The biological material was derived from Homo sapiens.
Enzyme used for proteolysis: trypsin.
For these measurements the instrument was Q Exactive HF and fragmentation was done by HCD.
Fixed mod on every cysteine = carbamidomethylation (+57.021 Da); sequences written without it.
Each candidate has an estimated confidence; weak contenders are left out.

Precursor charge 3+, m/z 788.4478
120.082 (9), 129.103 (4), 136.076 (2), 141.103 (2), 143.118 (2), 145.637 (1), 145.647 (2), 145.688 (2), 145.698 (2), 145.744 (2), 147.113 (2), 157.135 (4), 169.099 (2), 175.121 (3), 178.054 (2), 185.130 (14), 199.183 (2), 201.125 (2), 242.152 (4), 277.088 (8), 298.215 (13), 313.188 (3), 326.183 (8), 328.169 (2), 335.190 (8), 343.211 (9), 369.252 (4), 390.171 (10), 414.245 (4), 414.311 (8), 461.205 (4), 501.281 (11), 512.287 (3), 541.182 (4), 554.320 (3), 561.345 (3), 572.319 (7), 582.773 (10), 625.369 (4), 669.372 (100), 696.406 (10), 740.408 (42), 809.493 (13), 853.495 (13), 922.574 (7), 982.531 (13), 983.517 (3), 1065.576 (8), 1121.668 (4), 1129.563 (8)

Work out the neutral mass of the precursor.
2362.322 Da, which is the difference m/z − 1.00728 multiplied by 3.

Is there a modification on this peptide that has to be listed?
Yes. To be listed: oxidation on M14.

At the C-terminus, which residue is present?
Arginine, R.

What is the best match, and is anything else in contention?
  ALLAGQAALLQALM[Oxidation]ELAPASAPAR, probability 99%

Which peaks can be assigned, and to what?
141.103 -> internal AP-CO, 157.135 -> a2, 169.099 -> internal AP, 175.121 -> y1, 185.130 -> b2, 242.152 -> internal LQ, 277.088 -> internal M[Oxidation]E, 298.215 -> b3, 313.188 -> internal LQA, 326.183 -> y3-NH3, 335.190 -> y7^2, 343.211 -> y3, 369.252 -> b4, 390.171 -> internal LM[Oxidation]E, 414.245 -> y4, 501.281 -> y5, 572.319 -> y6, 625.369 -> b7, 669.372 -> y7, 696.406 -> b8, 740.408 -> y8, 809.493 -> b9, 853.495 -> y9, 922.574 -> b10, 982.531 -> y10, 1065.576 -> y11-CH4SO, 1121.668 -> b12, 1129.563 -> y11

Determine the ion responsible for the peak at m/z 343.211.
The peak at m/z 343.211 is assigned to y3, which represents the last 3 residues (PAR), charge 1+.